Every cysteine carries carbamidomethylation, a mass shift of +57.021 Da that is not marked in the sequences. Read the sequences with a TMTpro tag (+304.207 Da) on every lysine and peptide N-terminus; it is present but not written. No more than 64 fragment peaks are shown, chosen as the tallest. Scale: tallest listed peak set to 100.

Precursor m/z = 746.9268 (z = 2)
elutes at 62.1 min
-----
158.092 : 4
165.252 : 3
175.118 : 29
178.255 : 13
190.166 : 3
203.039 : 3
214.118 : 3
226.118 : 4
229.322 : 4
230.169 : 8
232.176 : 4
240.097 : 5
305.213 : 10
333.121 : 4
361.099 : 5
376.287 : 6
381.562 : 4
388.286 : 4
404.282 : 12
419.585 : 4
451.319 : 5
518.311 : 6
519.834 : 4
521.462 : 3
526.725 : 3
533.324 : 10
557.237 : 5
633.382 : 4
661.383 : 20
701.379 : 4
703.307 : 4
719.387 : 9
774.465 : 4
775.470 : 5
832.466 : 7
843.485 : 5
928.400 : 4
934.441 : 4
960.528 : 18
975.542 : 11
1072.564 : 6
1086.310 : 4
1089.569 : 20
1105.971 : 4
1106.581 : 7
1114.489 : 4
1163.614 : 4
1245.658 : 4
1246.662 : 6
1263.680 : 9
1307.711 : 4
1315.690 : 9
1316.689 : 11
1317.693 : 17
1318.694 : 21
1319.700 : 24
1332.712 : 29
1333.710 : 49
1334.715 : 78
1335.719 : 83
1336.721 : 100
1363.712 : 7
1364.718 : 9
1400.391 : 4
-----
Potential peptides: {"VEQLSNMIVR": 0.99}
Mods: only the fixed ones; Calculated mass: 1491.8404 Da; Share of listed intensity explained: 24%; Cleavages seen: 7 of 9; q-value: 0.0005; Protein match: Transforming growth factor beta-1 proprotein (TGFB1, P01137); Protein positions: 376-385; Order not shown by the fragments: S5-N6, I8-V9
Fragment ions:
mz,ion
175.118,y1
1089.569,y9
661.383,b3
960.528,y8
404.282,b1
975.542,b6
305.213,whole tag
533.324,b2
719.387,y6
1106.581,b7
832.466,y7
376.287,a1
518.311,y4
843.485,b5-18
333.121,internal SNM
774.465,b4
633.382,a3
158.092,y1-17
701.379,y6-18

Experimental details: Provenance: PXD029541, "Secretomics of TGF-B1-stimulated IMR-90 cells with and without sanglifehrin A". The sample material stems from Homo sapiens. The sample: strain: IMR-90; material: lung fibroblast culture supernatant (secretome); method: TMT multiplexed, Orbitrap Fusion Lumos; extract: tryptic peptides. The digestion used trypsin.